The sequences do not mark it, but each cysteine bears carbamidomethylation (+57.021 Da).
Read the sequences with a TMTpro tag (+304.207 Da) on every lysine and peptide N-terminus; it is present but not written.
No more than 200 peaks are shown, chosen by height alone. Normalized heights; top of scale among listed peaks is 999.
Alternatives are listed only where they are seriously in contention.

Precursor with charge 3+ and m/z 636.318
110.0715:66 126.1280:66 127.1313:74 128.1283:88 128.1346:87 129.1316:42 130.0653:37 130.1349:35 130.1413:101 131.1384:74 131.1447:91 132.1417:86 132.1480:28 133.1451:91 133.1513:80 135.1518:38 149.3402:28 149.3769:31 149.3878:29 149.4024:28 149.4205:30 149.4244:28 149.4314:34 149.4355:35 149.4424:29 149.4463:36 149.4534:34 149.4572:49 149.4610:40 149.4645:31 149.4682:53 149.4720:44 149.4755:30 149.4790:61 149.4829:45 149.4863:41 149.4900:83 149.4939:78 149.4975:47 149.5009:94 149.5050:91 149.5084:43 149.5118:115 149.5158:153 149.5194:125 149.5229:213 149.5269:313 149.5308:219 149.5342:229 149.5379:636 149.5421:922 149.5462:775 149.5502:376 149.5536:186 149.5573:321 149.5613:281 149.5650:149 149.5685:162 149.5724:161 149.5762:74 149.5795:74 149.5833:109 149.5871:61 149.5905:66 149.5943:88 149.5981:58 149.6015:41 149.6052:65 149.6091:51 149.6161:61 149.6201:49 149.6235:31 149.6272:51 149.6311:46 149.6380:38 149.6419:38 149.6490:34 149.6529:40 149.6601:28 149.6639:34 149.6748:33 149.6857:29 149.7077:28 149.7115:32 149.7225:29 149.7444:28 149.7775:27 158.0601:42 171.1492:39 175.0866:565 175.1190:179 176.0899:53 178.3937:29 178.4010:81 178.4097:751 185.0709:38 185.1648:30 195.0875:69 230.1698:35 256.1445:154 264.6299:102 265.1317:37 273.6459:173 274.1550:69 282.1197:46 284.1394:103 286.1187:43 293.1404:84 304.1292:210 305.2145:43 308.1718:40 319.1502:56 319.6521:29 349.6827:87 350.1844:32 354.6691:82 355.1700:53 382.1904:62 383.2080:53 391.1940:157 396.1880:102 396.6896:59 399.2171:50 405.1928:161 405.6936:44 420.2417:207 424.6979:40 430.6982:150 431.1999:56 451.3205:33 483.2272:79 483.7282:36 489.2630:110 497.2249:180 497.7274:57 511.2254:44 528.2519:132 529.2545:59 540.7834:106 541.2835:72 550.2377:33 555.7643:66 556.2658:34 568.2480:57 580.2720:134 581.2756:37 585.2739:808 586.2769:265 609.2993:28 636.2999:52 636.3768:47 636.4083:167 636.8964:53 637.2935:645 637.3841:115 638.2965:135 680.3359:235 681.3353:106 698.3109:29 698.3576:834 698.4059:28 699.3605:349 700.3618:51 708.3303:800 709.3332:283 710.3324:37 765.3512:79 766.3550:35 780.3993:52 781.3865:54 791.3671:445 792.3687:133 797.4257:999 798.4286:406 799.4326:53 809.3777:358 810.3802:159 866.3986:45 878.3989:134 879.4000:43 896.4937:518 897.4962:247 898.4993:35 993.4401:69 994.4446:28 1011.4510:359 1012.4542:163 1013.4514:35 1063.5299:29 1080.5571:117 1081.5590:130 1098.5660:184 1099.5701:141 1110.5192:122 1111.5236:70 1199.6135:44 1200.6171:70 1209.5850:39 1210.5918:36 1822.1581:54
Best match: DCGATW[Oxidation]VVLGHSER
Estimated confidence: probable, 90%
Modified residues: oxidation on W6
Chemical formula: C75[13C]7H128N22[15N]2O26S
Calculated monoisotopic mass: 1905.9328 Da
Bonds covered: 11 of 13
Stretches of unproven order: G3-A4, S12-E13
Identified fragments: 797.4257 y7, 698.3576 y6, 585.2739 y5, 708.3303 b4, 896.4937 y8, 791.3671 b5-H2O, 798.4286 y7 M+1, 1011.4510 b6, 809.3777 b5, 699.3605 y6 M+1, 709.3332 b4 M+1, 586.2769 y5 M+1, 897.4962 y8 M+1, 680.3359 a4, 304.1292 int(TW[Oxidation]), 420.2417 b1, 1098.5660 y9, 175.1190 y1, 1012.4542 b6 M+1, 810.3802 b5 M+1, 391.1940 y3, 1099.5701 y9 M+1, 580.2720 b2, 792.3687 b5-H2O M+1, 528.2519 y4, 1081.5590 y9-H2O M+1, 1110.5192 b7, 1080.5571 y9-H2O, 681.3353 a4 M+1, 540.7834 y9-H2O^2+, 264.6299 y4^2+, 130.1413 reporter ion, 131.1447 reporter ion, 133.1451 reporter ion, 128.1283 reporter ion, 349.6827 y6^2+, 128.1346 reporter ion, 132.1417 reporter ion, 293.1404 y5^2+, 133.1513 reporter ion, 127.1313 reporter ion, 131.1384 reporter ion, 541.2835 y9-H2O^2+ M+1, 1111.5236 b7 M+1, 993.4401 b6-H2O, 195.0875 int(GH), 126.1280 reporter ion, 110.0715 imm(H), 529.2545 y4 M+1, 568.2480 y5-NH3, 781.3865 a5, 799.4326 y7 M+2, 780.3993 y7-NH3, 700.3618 y6 M+2, 399.2171 y7^2+, 282.1197 int(GHS), 511.2254 y4-NH3, 1199.6135 y10, 305.2145 intact tag, 286.1187 int(TW[Oxidation]-H2O), 129.1316 reporter ion, 308.1718 int(LGH), 1209.5850 b8, 135.1518 reporter ion, 710.3324 b4 M+2, 265.1317 y4^2+ M+1, 581.2756 b2 M+1, 1210.5918 b8 M+1, 898.4993 y8 M+2, 1013.4514 b6 M+2, 130.1349 reporter ion, 350.1844 y6^2+ M+1, 609.2993 a3, 994.4446 b6-H2O M+1, 132.1480 reporter ion

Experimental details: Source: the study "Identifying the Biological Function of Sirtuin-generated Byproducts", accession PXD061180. Species of origin: Homo sapiens. Sample conditions: strain: HCT116; material: cell lysate; extract: soluble fraction after 48-58 °C heat gradient; multiplexed treatments: water control, O-acetyl-ADP-ribose, ADP-ribose, nicotinamide, NAD, AMP (1 mM each). Proteins were subjected to digestion with trypsin. MS2 spectra: HCD, acquired on Orbitrap Fusion Lumos.